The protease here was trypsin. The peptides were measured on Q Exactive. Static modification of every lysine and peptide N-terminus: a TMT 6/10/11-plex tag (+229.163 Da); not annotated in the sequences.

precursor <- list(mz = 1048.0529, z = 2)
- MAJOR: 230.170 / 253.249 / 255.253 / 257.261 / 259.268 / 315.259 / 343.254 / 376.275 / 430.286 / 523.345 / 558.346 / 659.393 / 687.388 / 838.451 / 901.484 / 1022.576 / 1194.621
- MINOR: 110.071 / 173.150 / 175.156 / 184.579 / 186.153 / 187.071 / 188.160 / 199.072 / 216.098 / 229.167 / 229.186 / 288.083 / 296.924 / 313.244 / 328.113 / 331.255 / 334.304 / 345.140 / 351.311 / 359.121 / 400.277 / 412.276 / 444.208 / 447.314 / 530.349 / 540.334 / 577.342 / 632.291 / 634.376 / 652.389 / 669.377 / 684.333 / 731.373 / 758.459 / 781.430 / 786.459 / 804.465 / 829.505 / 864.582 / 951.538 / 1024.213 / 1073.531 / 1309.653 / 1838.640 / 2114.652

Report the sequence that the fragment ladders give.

The precursor is at m/z 1048.0529, its charge is 2+, and its neutral mass is 2094.091 Da.

y fragments, read from the C-terminus, starting with one water and one proton (19.018):
y1 376.275: +357.257 = K(+229.16)
y2 523.345: +147.070 = F
y3 652.389: +129.044 = E
y4 781.430: +129.041 = E
y5 838.451: +57.021 = G
y6 951.538: +113.087 = L/I
y7 1022.576: +71.038 = A
y9 1194.621: +172.045 = a gap that fits D + G (order open)
y10 1309.653: +115.032 = perhaps D
Difference between MH+ and the last y ion: 785.45 = a stretch that the mass alone does not identify

b series | from N-terminus | start H+ (1.007):
b1 343.254: +342.247 = L/I with the terminal +229.16
b2 430.286: +87.032 = S
b3 558.346: +128.060 = Q
b4 687.388: +129.042 = E
b5 786.459: +99.071 = V
b6 901.484: +115.025 = perhaps D
b8 1073.531: +172.047 = a gap that fits D + G (order open)

So far the sequence reads LSQEV<115.025><172.047>ALGEEFK, with masses in place of the unread parts. Each L may be isoleucine.

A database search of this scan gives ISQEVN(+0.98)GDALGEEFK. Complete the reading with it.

N(+0.98) accounts for the 115.025 gap (calc. 115.027).
GD accounts for the 172.047 gap (calc. 172.048).
The whole peptide comes to 2094.089 Da, against 2094.091 measured.

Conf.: 99%
Annotated peaks: 230.170 (intact tag) | 288.083 (int N(+0.98)GD) | 315.259 (a1+) | 343.254 (b1+) | 345.140 (int SQE) | 359.121 (int N(+0.98)GDA) | 376.275 (y1+) | 412.276 (b2-H2O+) | 430.286 (b2+) | 444.208 (int SQEV) | 523.345 (y2+) | 530.349 (a3+) | 540.334 (b3-H2O+) | 558.346 (b3+) | 634.376 (y3-H2O+) | 652.389 (y3+) | 659.393 (a4+) | 669.377 (b4-H2O+) | 687.388 (b4+) | 758.459 (a5+) | 781.430 (y4+) | 786.459 (b5+) | 838.451 (y5+) | 901.484 (b6+) | 951.538 (y6+) | 1022.576 (y7+) | 1073.531 (b8+) | 1194.621 (y9+) | 1309.653 (y10+)